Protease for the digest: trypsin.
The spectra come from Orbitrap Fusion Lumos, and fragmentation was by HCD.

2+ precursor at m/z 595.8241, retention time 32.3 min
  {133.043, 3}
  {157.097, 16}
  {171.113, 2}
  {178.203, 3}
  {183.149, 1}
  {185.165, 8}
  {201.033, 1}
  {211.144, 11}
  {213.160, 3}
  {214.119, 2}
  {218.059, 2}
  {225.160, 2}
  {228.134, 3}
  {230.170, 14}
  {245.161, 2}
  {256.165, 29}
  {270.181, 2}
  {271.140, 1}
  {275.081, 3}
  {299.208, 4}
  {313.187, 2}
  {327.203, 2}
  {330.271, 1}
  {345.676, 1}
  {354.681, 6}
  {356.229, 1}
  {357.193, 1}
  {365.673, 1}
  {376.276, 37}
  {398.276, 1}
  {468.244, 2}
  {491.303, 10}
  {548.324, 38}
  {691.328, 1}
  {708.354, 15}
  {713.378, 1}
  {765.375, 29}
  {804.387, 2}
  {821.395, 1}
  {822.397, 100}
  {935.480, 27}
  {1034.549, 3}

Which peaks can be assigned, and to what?
376.276 [y1]; 491.303 [y2]; 548.324 [y3]; 708.354 [y4]; 765.375 [y5]; 822.397 [y6]; 935.480 [y7]; 468.244 [y7^2+]; 1034.549 [y8]; 157.097 [b2]; 256.165 [b3]; 691.328 [y4-NH3]; 804.387 [y6-H2O]; 171.113 [internal LG]; 185.165 [internal VL-CO]; 213.160 [internal VL]; 218.059 [internal GC[Carbamidomethyl]]; 228.134 [internal LGG]; 270.181 [internal VLG]; 275.081 [internal GGC[Carbamidomethyl]]; 327.203 [internal VLGG]; 133.043 [imm(C(cam))]; 230.170 [cleaved tag]

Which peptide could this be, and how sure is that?
GVVLGGC[Carbamidomethyl]GDK[TMT6plex] [99%]

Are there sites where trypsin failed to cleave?
No.

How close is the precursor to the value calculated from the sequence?
The calculated m/z comes out at 595.8237, for an error of +0.7 ppm.

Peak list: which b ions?
b2 and b3.

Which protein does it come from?
4-aminobutyrate aminotransferase, mitochondrial (Abat, P61922), residues 461 to 470.